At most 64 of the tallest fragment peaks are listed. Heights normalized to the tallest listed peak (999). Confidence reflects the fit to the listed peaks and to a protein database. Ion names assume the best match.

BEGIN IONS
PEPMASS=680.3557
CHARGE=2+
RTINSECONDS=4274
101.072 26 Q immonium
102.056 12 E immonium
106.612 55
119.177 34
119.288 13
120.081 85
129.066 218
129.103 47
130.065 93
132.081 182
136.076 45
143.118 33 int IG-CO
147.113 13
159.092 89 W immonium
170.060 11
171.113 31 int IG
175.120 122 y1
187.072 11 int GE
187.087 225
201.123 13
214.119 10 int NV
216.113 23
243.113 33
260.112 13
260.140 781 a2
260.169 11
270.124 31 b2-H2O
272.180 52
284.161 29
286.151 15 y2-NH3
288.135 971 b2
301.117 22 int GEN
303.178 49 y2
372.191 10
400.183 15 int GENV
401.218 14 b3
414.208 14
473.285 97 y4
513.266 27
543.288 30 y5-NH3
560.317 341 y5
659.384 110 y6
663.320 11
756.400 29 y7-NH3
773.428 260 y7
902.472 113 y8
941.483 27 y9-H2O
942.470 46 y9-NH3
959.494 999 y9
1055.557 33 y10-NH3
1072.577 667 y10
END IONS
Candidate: TWIGENVSGLQR
Conf.: very strong, 99%
Other contenders: none
Mods: none
Chemical formula: C59H94N18O19
Precursor error: +1.9 ppm
Explained intensity: 80%
Cleavages seen: 9 of 11
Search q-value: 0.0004
Taxon: Homo sapiens
Precursor neutral mass: 1358.697 Da
Termini: one end was not made by the enzyme

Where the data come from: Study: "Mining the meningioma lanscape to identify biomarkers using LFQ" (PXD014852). Taxon: Homo sapiens. Experimental condition: material: brain tumor tissue; clinical group: meningioma. Protease used: trypsin. MS/MS on Q Exactive, fragmentation by HCD.